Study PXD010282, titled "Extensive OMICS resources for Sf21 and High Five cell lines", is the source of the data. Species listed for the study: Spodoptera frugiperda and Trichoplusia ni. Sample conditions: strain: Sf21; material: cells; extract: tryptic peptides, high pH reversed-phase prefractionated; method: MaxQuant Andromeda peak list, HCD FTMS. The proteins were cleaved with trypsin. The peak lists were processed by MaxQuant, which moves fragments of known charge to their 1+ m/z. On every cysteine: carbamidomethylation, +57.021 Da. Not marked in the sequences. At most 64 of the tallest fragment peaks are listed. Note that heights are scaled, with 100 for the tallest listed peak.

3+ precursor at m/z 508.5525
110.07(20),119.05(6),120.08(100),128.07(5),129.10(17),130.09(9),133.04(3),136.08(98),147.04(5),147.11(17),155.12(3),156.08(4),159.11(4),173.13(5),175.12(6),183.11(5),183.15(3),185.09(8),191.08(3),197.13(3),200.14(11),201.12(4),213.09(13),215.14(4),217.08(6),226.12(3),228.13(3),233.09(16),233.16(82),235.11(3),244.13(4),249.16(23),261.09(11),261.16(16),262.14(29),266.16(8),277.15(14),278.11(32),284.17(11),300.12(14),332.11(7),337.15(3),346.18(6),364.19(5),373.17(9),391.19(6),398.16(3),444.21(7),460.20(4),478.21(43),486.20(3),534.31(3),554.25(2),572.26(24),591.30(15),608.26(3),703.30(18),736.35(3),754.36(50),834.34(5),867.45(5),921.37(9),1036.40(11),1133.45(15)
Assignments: 147.11: y1, 284.17: y2, 444.21: y3, 572.26: y5, 703.30: y6, 834.34: y7, 921.37: y8, 1036.40: y9, 1133.45: y10, 278.11: b2, 129.10: y1-18, 130.09: y1-17, 266.16: y2-18, 261.09: b2-17, 300.12: internal PDS, 110.07: immonium H, 133.04: immonium C(cam), 136.08: immonium Y
Peptide call: YNLPDSMMGACHK (0.99)
Formula: C63H98N18O20S3
Monoisotopic mass: 1522.6367 Da
Error: -0.7 ppm
Explained intensity: 37%
Backbone bonds with an ion: 10 of 12
Residues the ladder does not order: Y1-N2, G9-A10